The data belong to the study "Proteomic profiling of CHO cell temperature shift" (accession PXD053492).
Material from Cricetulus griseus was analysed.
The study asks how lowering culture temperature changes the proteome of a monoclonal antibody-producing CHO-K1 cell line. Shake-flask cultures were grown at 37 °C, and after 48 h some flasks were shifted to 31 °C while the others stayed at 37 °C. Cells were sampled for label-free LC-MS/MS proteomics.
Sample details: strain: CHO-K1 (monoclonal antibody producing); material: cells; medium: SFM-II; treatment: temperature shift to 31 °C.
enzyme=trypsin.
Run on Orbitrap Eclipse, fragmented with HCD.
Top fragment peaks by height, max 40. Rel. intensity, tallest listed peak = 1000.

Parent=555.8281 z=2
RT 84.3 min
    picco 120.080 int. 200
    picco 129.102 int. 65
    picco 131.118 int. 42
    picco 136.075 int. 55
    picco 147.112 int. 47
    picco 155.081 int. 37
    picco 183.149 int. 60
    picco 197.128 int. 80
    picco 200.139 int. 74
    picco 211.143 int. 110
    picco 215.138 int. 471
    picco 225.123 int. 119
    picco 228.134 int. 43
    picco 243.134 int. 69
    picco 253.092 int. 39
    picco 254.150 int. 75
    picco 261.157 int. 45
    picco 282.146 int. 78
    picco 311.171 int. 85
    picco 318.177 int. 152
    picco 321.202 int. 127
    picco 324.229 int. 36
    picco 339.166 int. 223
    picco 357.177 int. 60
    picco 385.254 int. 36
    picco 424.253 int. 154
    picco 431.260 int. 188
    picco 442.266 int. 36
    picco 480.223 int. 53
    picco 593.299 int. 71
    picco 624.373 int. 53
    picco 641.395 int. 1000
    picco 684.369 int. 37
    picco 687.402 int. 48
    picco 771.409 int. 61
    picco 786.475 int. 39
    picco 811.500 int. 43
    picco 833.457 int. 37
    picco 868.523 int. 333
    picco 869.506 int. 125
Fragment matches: {"y1 +K": 147.112, "y2 +N": 261.157, "y3 +G": 318.177, "y4 +I": 431.260, "y6 +PI": 641.395, "y6^2": 321.202, "y8 +GI": 811.500, "y9 +G": 868.523, "b2 +EL": 243.134, "b4 +GG": 357.177, "y1-H2O": 129.102, "y6-NH3": 624.373, "b2-H2O": 225.123, "b3-H2O": 282.146, "b4-H2O": 339.166, "a2": 215.138, "internal-IP-CO": 183.149, "internal-IP": 211.143, "internal-LGG": 228.134, "internal-IPI": 324.229}
Candidates:
  ELGGIPIIGNK (confidence 99%)
Modifications: none
Molecular formula: C50H87N13O15
Backbone bonds with an ion: 8 of 10
Observed mass: 1109.642 Da
Probable co-eluting peptide: DHINLPGFSGQNPLR [z=3] - b2 253.092, y3 385.254, b4 480.223, b5 593.299, y7 771.409